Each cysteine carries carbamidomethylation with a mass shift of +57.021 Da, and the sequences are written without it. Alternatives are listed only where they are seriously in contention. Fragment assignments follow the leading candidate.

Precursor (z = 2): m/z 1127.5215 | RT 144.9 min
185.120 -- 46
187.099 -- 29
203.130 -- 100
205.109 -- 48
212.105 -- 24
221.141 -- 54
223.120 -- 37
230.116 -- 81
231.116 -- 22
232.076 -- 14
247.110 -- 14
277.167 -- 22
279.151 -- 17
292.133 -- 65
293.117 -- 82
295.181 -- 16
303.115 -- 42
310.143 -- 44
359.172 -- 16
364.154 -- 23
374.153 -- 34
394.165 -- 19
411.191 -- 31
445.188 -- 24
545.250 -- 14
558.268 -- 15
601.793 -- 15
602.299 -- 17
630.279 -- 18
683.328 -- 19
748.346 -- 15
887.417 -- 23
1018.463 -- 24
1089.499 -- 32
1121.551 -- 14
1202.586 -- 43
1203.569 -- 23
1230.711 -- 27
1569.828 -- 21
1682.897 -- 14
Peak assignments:
- y2, 310.143
- y3, 411.191
- y4, 558.268
- b2, 232.076
- b3, 303.115
- b4, 374.153
- b5, 445.188
- b7, 630.279
- b10, 887.417
- b11, 1018.463
- b12, 1089.499
- b13, 1202.586
- y2-H2O, 292.133
- y2-NH3, 293.117
- y3-NH3, 394.165
- internal-YEA, 364.154
What it could be:
* ACAAAGQSGLMALYEAMFTQY (99%)
Theoretical neutral mass: 2252.9904 Da
Precursor error: +16.9 ppm
Protein: Delta-1-pyrroline-5-carboxylate synthase (ALDH18A1, P54886)
Organism: Homo sapiens
Precursor neutral mass: 2253.028 Da
Peptide ends: one end was not made by the enzyme

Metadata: The sample was obtained from Homo sapiens. The sample: strain: HK-2; material: cells. The protein sample was treated with trypsin for digestion. Run on Q Exactive, fragmented with HCD.